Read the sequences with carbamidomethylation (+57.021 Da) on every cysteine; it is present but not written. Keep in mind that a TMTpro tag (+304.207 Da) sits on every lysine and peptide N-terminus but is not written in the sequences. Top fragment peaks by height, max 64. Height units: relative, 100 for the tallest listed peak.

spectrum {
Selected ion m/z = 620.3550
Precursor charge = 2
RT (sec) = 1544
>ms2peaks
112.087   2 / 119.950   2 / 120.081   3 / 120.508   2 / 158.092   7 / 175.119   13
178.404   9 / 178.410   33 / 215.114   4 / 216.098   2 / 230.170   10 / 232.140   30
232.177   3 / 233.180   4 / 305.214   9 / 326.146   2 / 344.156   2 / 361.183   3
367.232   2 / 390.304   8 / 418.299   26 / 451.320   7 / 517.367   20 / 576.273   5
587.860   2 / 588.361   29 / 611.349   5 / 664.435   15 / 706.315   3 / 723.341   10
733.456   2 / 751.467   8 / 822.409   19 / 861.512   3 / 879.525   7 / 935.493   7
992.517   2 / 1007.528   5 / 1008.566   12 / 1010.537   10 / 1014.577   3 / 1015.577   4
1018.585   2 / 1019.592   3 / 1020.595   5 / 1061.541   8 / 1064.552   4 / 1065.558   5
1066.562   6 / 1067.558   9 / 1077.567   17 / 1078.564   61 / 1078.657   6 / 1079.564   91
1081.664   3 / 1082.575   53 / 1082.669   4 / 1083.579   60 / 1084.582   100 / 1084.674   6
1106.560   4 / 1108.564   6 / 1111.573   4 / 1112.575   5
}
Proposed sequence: LVFSQEGR [near certain]
Modifications: only the fixed ones | Molecular formula: C49[13C]7H91N13[15N]2O16 | Mass error: +0.9 ppm | Share of listed intensity explained: 26% | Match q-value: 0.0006 | Species: Homo sapiens | Order taken from the database: none
Interpreted peaks: imm. R-NH3 (112.087); imm. F (120.081); y1-NH3 (158.092); y1 (175.119); y2-NH3 (215.114); y2 (232.140); cleaved tag (305.214); y3-NH3 (344.156); y3 (361.183); a1 (390.304); b1 (418.299); b2 (517.367); y5 (576.273); p-H2O^2 (611.349); b3 (664.435); y6-NH3 (706.315); y6 (723.341); b4-H2O (733.456); b4 (751.467); y7 (822.409); b5-H2O (861.512); b5 (879.525); b6 (1008.566)

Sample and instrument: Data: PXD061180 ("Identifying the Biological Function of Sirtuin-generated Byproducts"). Species sampled: Homo sapiens. The sample: strain: HCT116; material: cell lysate; extract: soluble fraction after 48-58 °C heat gradient; multiplexed treatments: water control, O-acetyl-ADP-ribose, ADP-ribose, nicotinamide, NAD, AMP (1 mM each). The proteins were cleaved with trypsin. The instrument in this experiment was Orbitrap Fusion Lumos; ions were fragmented by HCD.